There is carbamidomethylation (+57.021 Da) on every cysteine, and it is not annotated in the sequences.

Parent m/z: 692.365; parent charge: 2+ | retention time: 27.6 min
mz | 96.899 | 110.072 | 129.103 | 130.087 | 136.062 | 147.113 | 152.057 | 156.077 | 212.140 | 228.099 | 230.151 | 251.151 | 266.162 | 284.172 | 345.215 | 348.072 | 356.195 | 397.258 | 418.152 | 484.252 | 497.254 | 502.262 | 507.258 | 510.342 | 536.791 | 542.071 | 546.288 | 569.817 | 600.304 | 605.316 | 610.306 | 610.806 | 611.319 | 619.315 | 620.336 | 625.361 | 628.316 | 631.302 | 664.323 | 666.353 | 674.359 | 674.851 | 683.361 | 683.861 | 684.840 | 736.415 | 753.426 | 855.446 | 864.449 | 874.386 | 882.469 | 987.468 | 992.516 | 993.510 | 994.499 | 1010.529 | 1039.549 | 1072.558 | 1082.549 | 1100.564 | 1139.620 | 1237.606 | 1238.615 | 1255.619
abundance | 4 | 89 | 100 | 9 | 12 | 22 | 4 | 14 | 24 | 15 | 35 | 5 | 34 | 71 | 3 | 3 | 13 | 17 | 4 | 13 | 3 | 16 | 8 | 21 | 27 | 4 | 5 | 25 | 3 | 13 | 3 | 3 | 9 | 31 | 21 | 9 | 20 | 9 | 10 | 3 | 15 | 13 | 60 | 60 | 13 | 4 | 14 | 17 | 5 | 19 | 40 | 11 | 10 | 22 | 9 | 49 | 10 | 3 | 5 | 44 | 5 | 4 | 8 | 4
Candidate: GSTKQEQDLLHK - 99%
Chemical formula: C58H98N18O21
Calculated mass: 1382.7154 Da
Explained intensity: 79%
Protein match: Myb-binding protein 1A (Mybbp1a, Q7TPV4)
Protein positions: 863-874
Protein's organism: Mus musculus
Precursor neutral mass: 1382.715 Da
Assignments: 110.07 is imm H, 129.10 is y1-H2O, 130.09 is y1-NH3, 147.11 is y1, 212.14 is TK-H2O internal, 228.10 is b3-H2O, 230.15 is TK internal, 251.15 is LH internal, 266.16 is y2-H2O, 284.17 is y2, 356.20 is b4-H2O, 397.26 is y3, 484.25 is b5-H2O, 497.25 is y8-NH3++, 502.26 is b5, 510.34 is y4, 569.82 is y9++, 610.31 is b11-H2O++, 610.81 is b11-NH3++, 619.32 is b11++, 620.34 is y10++, 625.36 is y5, 631.30 is b6, 683.36 is precursor-H2O++, 683.86 is precursor-NH3++, 753.43 is y6, 864.45 is y7-H2O, 874.39 is b8, 882.47 is y7, 987.47 is b9, 992.52 is y8-H2O, 993.51 is y8-NH3, 1010.53 is y8, 1072.56 is a10, 1082.55 is b10-H2O, 1100.56 is b10, 1237.61 is b11

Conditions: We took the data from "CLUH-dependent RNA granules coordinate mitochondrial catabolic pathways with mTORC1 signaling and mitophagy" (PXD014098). Biological source: Mus musculus. Sample details: material: primary hepatocytes; genotype: liver-specific Cluh knockout. The peptides come from proteins digested with trypsin. MS2 spectra: HCD, acquired on Q Exactive.